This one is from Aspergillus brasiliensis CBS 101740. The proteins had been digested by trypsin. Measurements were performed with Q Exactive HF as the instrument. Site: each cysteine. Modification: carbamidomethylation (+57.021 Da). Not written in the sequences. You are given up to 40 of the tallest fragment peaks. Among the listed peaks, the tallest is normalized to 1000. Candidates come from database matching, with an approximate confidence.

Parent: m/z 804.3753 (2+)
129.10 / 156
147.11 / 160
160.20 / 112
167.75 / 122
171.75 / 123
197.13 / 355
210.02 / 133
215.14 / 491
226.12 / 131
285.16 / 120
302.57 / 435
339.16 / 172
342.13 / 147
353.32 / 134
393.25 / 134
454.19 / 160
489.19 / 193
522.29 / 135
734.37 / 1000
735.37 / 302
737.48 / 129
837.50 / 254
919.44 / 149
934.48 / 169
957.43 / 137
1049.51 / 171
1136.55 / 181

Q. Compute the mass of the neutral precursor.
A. Applying (m/z − 1.00728) × 2 yields 1606.736 Da.

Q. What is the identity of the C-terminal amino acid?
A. The residue is lysine (K).

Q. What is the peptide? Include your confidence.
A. EINDSDSIPDEFVK 0.99

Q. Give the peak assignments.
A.
- y1-18, 129.10
- y1, 147.11
- a2, 215.14
- b3-18, 339.16
- internal PDE, 342.13
- y3, 393.25
- b4-18, 454.19
- internal PDEF, 489.19
- y4, 522.29
- y6, 734.37
- y8, 934.48
- y9, 1049.51
- y10, 1136.55

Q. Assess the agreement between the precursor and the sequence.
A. A theoretical m/z of 804.3754 puts the error at -0.1 ppm.